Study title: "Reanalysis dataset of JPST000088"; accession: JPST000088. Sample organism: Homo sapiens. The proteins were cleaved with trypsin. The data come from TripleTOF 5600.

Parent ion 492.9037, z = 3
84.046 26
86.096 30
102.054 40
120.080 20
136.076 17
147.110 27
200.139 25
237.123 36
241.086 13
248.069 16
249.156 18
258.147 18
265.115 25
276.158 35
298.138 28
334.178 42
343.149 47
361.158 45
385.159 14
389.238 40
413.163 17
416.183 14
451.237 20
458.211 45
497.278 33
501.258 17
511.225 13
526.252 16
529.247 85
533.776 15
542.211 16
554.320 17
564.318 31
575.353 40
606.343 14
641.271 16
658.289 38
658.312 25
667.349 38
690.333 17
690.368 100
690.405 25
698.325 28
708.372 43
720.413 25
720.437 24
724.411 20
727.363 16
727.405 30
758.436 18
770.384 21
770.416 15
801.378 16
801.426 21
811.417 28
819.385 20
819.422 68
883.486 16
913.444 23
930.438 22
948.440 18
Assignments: {"y2+": 276.16, "y3+": 389.24, "y6+": 690.37, "y7+": 819.42, "y8+": 948.44, "b2+": 248.07, "b3+": 361.16, "b4+": 458.21, "b5+": 529.25, "b6+": 658.29, "y2-H2O+": 258.15, "y8-H2O+": 930.44, "b3-H2O+": 343.15, "b5-H2O+": 511.23, "int PAEED": 542.21, "imm(E-H2O)": 84.05, "imm(L/I)": 86.10, "imm(E)": 102.05}
Peptide matches:
* C[Carbamidomethyl]SLPAEEDSVLEK, probability 99%
PTMs: carbamidomethylation on C1
Elemental formula: C61H101N15O25S
Calculated monoisotopic mass: 1475.6814 Da
Intensity explained: 42%
Backbone bonds with an ion: 8 of 12
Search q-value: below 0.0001
From protein: Microtubule-associated protein 4 (MAP4, P27816)
Protein positions: 635-647